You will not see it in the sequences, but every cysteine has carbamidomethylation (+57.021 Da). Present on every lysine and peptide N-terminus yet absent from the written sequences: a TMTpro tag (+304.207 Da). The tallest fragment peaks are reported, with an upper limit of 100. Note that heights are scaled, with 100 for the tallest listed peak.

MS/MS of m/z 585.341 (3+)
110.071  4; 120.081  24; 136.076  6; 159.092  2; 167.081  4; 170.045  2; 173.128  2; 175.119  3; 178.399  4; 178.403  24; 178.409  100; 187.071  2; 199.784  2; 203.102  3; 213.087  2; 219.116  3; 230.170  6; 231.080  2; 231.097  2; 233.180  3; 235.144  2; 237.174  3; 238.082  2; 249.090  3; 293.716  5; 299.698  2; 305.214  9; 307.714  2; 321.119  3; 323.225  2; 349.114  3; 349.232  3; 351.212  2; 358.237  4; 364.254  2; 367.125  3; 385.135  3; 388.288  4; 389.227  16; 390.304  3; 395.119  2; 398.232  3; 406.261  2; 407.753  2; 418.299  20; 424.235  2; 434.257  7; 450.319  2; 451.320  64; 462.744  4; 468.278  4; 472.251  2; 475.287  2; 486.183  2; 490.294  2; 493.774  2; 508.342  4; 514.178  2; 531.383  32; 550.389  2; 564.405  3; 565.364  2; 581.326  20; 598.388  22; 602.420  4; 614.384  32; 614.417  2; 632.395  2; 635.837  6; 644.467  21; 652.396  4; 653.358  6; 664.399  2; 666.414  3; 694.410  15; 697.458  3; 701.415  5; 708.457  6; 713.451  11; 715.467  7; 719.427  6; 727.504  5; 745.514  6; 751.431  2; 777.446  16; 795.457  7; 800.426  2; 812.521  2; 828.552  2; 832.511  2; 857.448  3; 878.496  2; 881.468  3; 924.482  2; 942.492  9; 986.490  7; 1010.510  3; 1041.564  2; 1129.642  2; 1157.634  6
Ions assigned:
mz,ion
451.320,y1
614.384,y2
713.451,y3
812.521,y4
434.257,b1
581.326,b2
694.410,b3
795.457,b4
942.492,b5
1041.564,b6
777.446,b4-H2O
878.496,b5-CH4SO
924.482,b5-H2O
406.261,a1
666.414,a3
120.081,Imm-F
136.076,Imm-Y
305.214,tag ion
Putative peptide: EFITM(ox)VVYK
Confidence in the match: near certain
Could also be: none close
Modifications: oxidation on M5
Molecular formula: C70[13C]14H134N12[15N]4O21S
Monoisotopic mass: 1752.9981 Da
Intensity explained: 33%
Bonds covered: 8 of 8
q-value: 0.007
Species: Homo sapiens
Stretches of unproven order: none

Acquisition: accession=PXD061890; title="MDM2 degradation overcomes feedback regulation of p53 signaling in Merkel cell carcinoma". The sample derives from Homo sapiens. Protease for the digest: trypsin. Recorded with HCD fragmentation (instrument: Orbitrap Fusion Lumos).